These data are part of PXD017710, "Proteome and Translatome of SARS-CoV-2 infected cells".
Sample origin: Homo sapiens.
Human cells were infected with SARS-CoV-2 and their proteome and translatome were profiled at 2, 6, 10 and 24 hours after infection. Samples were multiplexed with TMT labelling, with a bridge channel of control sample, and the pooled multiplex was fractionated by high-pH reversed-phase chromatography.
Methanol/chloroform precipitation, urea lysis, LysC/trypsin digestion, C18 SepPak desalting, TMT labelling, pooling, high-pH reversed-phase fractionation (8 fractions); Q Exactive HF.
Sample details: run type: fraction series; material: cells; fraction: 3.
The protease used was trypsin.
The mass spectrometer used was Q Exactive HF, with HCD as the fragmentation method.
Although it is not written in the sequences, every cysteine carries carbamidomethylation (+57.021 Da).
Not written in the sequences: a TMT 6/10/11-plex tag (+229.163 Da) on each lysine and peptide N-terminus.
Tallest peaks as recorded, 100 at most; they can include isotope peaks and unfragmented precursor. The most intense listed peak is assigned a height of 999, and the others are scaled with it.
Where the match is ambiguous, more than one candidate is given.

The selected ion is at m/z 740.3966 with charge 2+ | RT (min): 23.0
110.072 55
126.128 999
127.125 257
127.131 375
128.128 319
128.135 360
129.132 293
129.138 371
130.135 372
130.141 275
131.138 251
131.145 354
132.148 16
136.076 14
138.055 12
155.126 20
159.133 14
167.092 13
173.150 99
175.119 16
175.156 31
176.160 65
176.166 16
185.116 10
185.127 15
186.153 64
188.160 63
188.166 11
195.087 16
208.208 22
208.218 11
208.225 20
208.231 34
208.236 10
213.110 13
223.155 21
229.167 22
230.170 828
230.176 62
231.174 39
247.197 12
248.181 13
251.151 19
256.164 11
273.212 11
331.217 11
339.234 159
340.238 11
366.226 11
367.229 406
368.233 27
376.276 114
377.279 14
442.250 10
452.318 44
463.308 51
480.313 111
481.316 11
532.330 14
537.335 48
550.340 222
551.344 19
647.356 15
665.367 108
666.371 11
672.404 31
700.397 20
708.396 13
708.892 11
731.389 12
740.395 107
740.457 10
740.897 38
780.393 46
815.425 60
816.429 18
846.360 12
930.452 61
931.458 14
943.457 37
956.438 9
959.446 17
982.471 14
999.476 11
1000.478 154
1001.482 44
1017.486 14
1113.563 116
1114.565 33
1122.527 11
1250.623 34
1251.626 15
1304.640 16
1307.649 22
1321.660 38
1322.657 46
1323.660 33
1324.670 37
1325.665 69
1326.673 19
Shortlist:
  HIGYDDSSK	0.99
Molecular formula: C59[13C]8H104N14[15N]2O21 | Share of listed intensity explained: 86% | Bond coverage: 8 of 8 | Protein's organism: Homo sapiens | Precursor neutral mass: 1478.779 Da | Order not fixed by the main ion series: none
Annotation:
m/z 110.072: Imm-H
m/z 126.128: reporter ion
m/z 127.125: reporter ion
m/z 127.131: reporter ion
m/z 128.128: reporter ion
m/z 128.135: reporter ion
m/z 129.132: reporter ion
m/z 129.138: reporter ion
m/z 130.135: reporter ion
m/z 130.141: reporter ion
m/z 131.138: reporter ion
m/z 131.145: reporter ion
m/z 132.148: reporter ion iso1
m/z 136.076: Imm-Y
m/z 230.170: intact tag
m/z 231.174: intact tag iso1
m/z 339.234: a1
m/z 340.238: a1 iso1
m/z 367.229: b1
m/z 368.233: b1 iso1
m/z 376.276: y1
m/z 377.279: y1 iso1
m/z 452.318: a2
m/z 463.308: y2
m/z 480.313: b2
m/z 481.316: b2 iso1
m/z 532.330: y3-18
m/z 537.335: b3
m/z 550.340: y3
m/z 551.344: y3 iso1
m/z 647.356: y4-18
m/z 665.367: y4
m/z 666.371: y4 iso1
m/z 672.404: a4
m/z 700.397: b4
m/z 731.389: p-18^2+
m/z 740.395: p^2+
m/z 740.897: p^2+ iso1
m/z 780.393: y5
m/z 815.425: b5
m/z 816.429: b5 iso1
m/z 930.452: b6
m/z 931.458: b6 iso1
m/z 943.457: y6
m/z 982.471: y7-18
m/z 999.476: b7-18
m/z 1000.478: y7
m/z 1001.482: y7 iso1
m/z 1017.486: b7
m/z 1113.563: y8
m/z 1114.565: y8 iso1